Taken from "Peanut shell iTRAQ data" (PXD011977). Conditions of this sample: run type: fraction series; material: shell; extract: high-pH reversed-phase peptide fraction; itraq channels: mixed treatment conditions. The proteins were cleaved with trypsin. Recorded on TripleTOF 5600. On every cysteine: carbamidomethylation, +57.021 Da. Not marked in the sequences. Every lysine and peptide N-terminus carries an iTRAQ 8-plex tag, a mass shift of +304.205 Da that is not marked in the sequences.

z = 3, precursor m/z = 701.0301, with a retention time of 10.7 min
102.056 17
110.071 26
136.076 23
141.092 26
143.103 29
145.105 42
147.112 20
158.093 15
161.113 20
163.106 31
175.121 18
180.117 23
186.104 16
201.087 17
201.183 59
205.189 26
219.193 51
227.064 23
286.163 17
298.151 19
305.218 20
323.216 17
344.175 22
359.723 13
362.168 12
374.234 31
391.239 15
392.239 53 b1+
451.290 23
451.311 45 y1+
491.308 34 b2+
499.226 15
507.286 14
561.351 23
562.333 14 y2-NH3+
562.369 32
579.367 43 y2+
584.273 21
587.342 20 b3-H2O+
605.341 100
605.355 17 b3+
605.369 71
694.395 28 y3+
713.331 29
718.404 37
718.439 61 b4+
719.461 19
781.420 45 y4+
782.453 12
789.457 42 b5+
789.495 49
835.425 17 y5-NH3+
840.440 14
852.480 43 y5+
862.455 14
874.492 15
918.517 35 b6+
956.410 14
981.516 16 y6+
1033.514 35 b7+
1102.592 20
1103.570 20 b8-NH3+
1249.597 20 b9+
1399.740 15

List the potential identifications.
1. SVNLAEDSEASDQK (firm)

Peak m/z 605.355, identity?
Assignment for m/z 605.355: b3+, i.e. the first 3 residues (SVN), charge 1+.

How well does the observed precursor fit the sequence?
Against the calculated m/z of 701.0338, the error is -5.3 ppm.

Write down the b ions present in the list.
b1, b2, b3, b4, b5, b6, b7 and b9.